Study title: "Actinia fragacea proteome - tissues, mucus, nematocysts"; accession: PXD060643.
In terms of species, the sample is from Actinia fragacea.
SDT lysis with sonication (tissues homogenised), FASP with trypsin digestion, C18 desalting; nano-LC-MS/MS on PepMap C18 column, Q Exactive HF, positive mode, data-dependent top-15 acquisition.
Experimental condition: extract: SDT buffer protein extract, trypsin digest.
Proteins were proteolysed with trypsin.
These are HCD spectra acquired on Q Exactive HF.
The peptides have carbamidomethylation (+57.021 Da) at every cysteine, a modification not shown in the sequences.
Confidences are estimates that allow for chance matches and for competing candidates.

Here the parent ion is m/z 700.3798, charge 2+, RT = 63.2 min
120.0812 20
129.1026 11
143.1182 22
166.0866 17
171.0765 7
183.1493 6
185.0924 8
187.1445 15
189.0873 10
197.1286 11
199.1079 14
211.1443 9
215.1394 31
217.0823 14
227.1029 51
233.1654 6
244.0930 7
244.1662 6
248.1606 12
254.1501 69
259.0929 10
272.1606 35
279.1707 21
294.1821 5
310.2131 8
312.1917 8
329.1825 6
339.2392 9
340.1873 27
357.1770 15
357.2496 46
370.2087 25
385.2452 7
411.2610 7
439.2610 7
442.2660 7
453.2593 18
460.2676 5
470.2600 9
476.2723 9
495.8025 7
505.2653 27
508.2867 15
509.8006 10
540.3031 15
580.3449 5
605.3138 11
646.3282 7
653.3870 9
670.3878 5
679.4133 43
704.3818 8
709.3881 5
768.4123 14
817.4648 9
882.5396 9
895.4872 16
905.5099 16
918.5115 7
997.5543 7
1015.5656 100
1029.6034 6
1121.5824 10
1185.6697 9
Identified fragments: 166.0866: y1, 279.1707: y2, 505.2653: y4, 217.0823: b2, 895.4872: b9, 1121.5824: b11, 189.0873: a2, 120.0812: Imm-F
Matches:
1. TDPSGKPIVPELF, 60%